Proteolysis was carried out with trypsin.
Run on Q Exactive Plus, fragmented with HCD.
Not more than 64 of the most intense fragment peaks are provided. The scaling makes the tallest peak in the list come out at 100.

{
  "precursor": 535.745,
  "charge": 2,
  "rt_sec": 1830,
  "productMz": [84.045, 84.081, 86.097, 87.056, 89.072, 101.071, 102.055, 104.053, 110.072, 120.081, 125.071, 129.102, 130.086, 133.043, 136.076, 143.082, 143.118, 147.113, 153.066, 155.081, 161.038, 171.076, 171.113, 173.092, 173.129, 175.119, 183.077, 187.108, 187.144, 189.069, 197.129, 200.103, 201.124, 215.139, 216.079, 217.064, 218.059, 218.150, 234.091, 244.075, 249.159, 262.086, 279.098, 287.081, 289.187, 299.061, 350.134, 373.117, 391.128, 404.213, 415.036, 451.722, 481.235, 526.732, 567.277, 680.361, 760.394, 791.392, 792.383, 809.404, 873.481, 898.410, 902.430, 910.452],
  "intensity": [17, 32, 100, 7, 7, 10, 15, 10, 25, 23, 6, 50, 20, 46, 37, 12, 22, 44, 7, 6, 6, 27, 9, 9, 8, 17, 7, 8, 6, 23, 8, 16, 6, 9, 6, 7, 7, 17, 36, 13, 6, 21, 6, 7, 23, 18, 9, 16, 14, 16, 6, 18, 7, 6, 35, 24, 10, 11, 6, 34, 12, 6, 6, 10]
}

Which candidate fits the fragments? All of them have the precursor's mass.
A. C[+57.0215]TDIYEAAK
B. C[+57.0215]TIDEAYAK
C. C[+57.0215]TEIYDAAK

(C)

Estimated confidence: 0.99
Identified fragments: 86.097: Imm-L/I, 129.102: y1-H2O, 133.043: a1, 147.113: y1, 136.076: Imm-Y, 234.091: a2, 567.277: y5, 809.404: y7, 84.081: Imm-K-NH3, 680.361: y6, 289.187: y3, 262.086: b2, 130.086: y1-NH3, 84.045: Imm-E-H2O, 218.150: y2, 373.117: b3-H2O, 404.213: y4, 102.055: Imm-E, 391.128: b3, 244.075: b2-H2O, 143.082: int(AA), 791.392: y7-H2O, 910.452: y8, 350.134: int(YDA), 201.124: y2-NH3, 792.383: y7-NH3, 279.098: int(YD)